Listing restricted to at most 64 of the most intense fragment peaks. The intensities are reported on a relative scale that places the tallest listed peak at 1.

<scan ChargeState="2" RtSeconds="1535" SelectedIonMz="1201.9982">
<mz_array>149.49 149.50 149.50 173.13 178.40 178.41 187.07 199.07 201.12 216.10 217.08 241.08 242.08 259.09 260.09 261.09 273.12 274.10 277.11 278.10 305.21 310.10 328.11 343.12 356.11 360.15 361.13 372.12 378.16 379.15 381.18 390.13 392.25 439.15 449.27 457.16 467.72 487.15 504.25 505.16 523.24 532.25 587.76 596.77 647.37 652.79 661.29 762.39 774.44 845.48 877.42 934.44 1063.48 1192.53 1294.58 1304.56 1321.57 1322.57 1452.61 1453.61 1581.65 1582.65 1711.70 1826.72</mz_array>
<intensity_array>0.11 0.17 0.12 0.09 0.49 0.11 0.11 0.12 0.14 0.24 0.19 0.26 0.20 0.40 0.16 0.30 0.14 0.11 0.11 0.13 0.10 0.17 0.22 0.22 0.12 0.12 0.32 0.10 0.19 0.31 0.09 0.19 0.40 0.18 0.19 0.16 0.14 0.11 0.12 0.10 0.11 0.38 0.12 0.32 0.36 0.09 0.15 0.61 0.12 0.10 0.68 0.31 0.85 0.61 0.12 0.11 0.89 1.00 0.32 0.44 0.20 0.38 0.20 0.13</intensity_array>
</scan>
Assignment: (+304.21)-SGPTDDGEEEMEEDTVTNGS
Confidence: 99%
Competing matches: none
Molecular formula: C88[13C]7H148N22[15N]2O46S | Calculated mass: 2401.9876 Da | Error: -2.4 ppm | Source protein: U2 small nuclear ribonucleoprotein A' (SNRPA1, P09661) | Protein's organism: Homo sapiens | Observed mass: 2401.982 Da
Labelled peaks: 260.09 -> y3-NH3; 273.12 -> internal TNG; 277.11 -> y3; 305.21 -> tag ion; 360.15 -> y4-H2O; 361.13 -> y4-NH3; 372.12 -> internal EEM-H2O; 378.16 -> y4; 390.13 -> internal EEM; 392.25 -> b1; 449.27 -> b2; 505.16 -> internal MEED; 647.37 -> b4; 762.39 -> b5; 877.42 -> b6; 934.44 -> b7; 1063.48 -> b8; 1192.53 -> b9; 1321.57 -> b10; 1322.57 -> b10+i; 1452.61 -> b11; 1453.61 -> b11+i; 1581.65 -> b12; 1582.65 -> b12+i

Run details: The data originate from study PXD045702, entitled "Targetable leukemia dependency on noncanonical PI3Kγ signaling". The material is from Homo sapiens. Sample conditions: extract: phosphopeptide enrichment (Fe-NTA). Proteolysis was carried out with trypsin. Instrument: Orbitrap Fusion Lumos, HCD.